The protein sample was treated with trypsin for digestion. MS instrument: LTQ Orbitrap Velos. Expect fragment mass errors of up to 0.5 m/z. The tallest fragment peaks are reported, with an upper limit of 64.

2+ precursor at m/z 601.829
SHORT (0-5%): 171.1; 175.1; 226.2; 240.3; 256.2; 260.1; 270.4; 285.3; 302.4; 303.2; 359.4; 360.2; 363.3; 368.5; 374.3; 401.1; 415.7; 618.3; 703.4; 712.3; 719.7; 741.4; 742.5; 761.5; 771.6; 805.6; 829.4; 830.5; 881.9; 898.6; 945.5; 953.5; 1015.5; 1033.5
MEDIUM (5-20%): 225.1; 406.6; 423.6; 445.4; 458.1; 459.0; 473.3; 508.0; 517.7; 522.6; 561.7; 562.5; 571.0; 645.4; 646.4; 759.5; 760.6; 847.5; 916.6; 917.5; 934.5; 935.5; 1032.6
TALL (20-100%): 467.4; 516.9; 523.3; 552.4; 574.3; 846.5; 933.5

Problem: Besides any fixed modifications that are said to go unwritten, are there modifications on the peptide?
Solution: No.

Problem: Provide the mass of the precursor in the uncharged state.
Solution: Neutral mass = 2 × (m/z − 1.00728) = 1201.643 Da.

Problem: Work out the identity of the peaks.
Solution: 171.1 b2+ | 175.1 y1+ | 270.4 b3+ | 285.3 y2-H2O+ | 303.2 y2+ | 374.3 y3+ | 445.4 y4+ | 467.4 y9++ | 508.0 y10-H2O++ | 516.9 y10++ | 552.4 y11++ | 574.3 y5+ | 645.4 y6+ | 759.5 y7+ | 760.6 y7+ isotope | 846.5 y8+ | 847.5 y8+ isotope | 916.6 y9-NH3+ | 933.5 y9+ | 934.5 y9+ isotope | 1032.6 y10+ | 1033.5 y10+ isotope

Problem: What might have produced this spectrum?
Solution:
#1 VAVSSNAEAAKR - near certain, 99%

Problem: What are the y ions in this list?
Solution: y1, y2, y3, y4, y5, y6, y7, y8, y9, y10 and y11.

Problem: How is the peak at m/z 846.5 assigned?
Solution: What appears at m/z 846.5 is y8+, namely the last 8 residues (SNAEAAKR), charge 1+.

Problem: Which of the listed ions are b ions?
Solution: b2 and b3.